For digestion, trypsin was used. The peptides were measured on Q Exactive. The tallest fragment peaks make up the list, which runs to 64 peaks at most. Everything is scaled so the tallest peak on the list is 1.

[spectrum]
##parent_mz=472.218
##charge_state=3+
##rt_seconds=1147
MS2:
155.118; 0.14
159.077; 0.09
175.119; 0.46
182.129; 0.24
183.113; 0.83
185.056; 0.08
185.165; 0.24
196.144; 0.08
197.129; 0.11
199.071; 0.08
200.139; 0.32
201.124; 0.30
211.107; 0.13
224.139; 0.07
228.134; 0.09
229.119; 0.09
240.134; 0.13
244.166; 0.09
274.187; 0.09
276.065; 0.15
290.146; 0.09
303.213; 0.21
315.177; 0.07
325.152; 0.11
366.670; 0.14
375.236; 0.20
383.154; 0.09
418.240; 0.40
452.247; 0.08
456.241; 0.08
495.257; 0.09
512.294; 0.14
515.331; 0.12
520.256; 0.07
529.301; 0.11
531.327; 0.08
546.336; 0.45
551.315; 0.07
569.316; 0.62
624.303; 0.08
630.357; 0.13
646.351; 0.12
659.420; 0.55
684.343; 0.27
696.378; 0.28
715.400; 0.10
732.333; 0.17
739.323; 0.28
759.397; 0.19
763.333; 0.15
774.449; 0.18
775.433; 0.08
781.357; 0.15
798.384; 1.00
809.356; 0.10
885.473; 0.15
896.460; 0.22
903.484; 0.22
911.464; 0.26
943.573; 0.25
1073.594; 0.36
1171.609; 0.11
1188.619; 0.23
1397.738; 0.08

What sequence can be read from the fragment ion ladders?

Converting the precursor at m/z 472.218 (3+) to neutral mass gives 1413.632 Da.

For the y series, read from the C-terminus and start from water plus a proton (19.018):
y1 175.119: +156.101 = R
y2 274.187: +99.068 = V
y3 375.236: +101.049 = T
y4 512.294: +137.058 = H
y5 569.316: +57.022 = G
y6 684.343: +115.027 = D
y7 798.384: +114.041 = N
y8 911.464: +113.080 = L/I
Beyond the last y ion, up to the whole peptide (MH+): 503.18 = an unresolved gap

So far the sequence reads [503.18 Da]LNDGHTVR, with masses in place of the unread parts. Leu and Ile weigh the same, so both are written L.

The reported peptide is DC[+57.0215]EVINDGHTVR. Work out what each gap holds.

503.18 = DC[+57.0215]EV (calculated 503.169)
The whole peptide comes to 1413.631 Da, against 1413.632 measured.

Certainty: 99%
Annotated peaks: 175.12 (y1) | 274.19 (y2) | 276.07 (b2) | 375.24 (y3) | 456.24 (y8++) | 512.29 (y4) | 569.32 (y5) | 684.34 (y6) | 781.36 (y7-NH3) | 798.38 (y7) | 911.46 (y8)
Likely also present: QLVMNHMHHEDQLVR [z=4] - 515.33 (y4) | 630.36 (y5) | 759.40 (y6) | 896.46 (y7)